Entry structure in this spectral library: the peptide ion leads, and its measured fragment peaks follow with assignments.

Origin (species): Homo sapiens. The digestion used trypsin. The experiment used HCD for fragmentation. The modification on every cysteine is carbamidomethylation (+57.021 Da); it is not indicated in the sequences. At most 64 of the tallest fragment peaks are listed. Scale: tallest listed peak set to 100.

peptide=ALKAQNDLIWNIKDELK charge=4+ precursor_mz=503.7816
| 110.0705 | 30 |;
| 120.0800 | 61 |;
| 129.1014 | 100 | (y1-H2O);
| 147.1118 | 38 | (y1);
| 157.1325 | 85 | (a2);
| 159.0907 | 62 | (imm(W));
| 200.1381 | 11 | (internal KA);
| 201.1221 | 12 |;
| 205.1176 | 9 |;
| 242.1848 | 12 | (y2-H2O);
| 260.1952 | 35 | (y2);
| 272.1738 | 12 | (internal IW-CO);
| 300.1691 | 11 | (internal IW);
| 301.1278 | 15 | (internal WN);
| 371.1960 | 7 | (b7 2+);
| 371.2273 | 7 | (y3-H2O);
| 384.2589 | 7 | (b4);
| 389.2370 | 7 | (y3);
| 409.2281 | 37 |;
| 434.1757 | 28 |;
| 434.6767 | 29 |;
| 490.7171 | 24 |;
| 491.2188 | 31 |;
| 523.2843 | 48 | (y8 2+);
| 547.7601 | 23 |;
| 557.2640 | 32 |;
| 579.8257 | 27 | (y9 2+);
| 609.9999 | 10 | (y15 3+);
| 621.2940 | 14 |;
| 623.3579 | 8 |;
| 632.3581 | 29 | (y5);
| 653.3217 | 11 |;
| 670.3473 | 15 |;
| 724.3563 | 8 | (b7-NH3);
| 741.3842 | 24 | (b7);
| 745.4407 | 23 | (y6);
| 783.4305 | 12 |;
| 786.3716 | 7 |;
| 806.4204 | 5 | (y13-NH3 2+);
| 842.4556 | 12 | (y7-NH3);
| 850.4496 | 4 | (y14 2+);
| 859.4834 | 49 | (y7);
| 899.4575 | 12 |;
| 905.9843 | 1 | (y15-NH3 2+);
| 917.4759 | 2 |;
| 929.4883 | 2 |;
| 930.5297 | 1 |;
| 1012.5394 | 3 |;
| 1028.5336 | 6 | (y8-NH3);
| 1045.5605 | 41 | (y8);
| 1158.6476 | 7 | (y9);
| 1173.2443 | 1 |;
| 1196.6357 | 2 |;
| 1387.7579 | 1 |
Est. probability: 99%